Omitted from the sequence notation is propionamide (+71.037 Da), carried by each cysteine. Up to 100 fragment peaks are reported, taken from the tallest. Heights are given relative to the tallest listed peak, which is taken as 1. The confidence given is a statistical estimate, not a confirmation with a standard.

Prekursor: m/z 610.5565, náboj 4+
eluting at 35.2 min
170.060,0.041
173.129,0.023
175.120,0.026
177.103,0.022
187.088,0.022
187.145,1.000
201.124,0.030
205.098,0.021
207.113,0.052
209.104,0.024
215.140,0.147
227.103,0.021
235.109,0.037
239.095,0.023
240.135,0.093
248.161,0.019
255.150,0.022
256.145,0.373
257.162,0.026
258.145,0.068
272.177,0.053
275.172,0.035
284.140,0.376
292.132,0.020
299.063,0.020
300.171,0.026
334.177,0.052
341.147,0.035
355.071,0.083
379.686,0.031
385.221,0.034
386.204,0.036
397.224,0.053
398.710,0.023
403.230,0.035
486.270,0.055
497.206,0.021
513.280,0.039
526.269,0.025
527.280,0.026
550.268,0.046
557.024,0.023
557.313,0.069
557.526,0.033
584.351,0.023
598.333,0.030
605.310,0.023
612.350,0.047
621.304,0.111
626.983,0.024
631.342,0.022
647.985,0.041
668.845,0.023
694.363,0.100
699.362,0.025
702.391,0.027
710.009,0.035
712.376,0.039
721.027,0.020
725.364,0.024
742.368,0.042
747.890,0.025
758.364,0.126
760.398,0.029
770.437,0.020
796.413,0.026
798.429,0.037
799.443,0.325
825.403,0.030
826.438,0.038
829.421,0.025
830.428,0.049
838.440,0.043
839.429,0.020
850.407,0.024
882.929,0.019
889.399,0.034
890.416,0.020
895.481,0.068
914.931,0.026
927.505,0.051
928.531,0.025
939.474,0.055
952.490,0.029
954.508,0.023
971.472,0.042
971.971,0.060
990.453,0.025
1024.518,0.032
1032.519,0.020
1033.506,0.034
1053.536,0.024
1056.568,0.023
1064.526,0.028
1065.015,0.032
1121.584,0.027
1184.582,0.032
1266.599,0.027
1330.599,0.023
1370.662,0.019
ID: TIPWLENRVPENTMHAM[+15.9949]QQK (prob. 99%)
Modifications: oxidation on M17; Theoretical neutral mass: 2438.1835 Da; Bonds covered: 13 of 19; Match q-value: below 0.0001; Species: Homo sapiens; Measured neutral mass: 2438.197 Da
Ion assignments: 187.145 (a2), 215.140 (b2), 257.162 (y2-H2O), 258.145 (y2-NH3), 275.172 (y2), 341.147 (int(PEN)), 379.686 (y6^2), 385.221 (y3-H2O), 386.204 (y3-NH3), 397.224 (int(IPW)), 403.230 (y3), 486.270 (y4-CH4SO), 513.280 (int(LENR)), 526.269 (int(PWLE)), 550.268 (y4), 557.024 (y18^4), 621.304 (y5), 647.985 (y16^3), 694.363 (y6-CH4SO), 710.009 (y17^3), 742.368 (y18^3), 758.364 (y6), 796.413 (int(PWLENR)), 825.403 (y7-CH4SO), 850.407 (y14^2), 882.929 (y15-CH4SO^2), 889.399 (y7), 914.931 (y15^2), 939.474 (y16-CH4SO^2), 971.472 (y16^2), 971.971 (y16^2+i), 990.453 (y8), 1266.599 (y11-CH4SO), 1330.599 (y11)

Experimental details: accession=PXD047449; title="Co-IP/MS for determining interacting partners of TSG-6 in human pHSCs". Species of origin: Homo sapiens. The sample: material: primary hepatic stellate cells; treatment: vehicle (PBS); time: 1 h; extract: anti-His tag co-immunoprecipitation. Protein digestion was performed with trypsin. Recorded with HCD fragmentation (instrument: Orbitrap Fusion).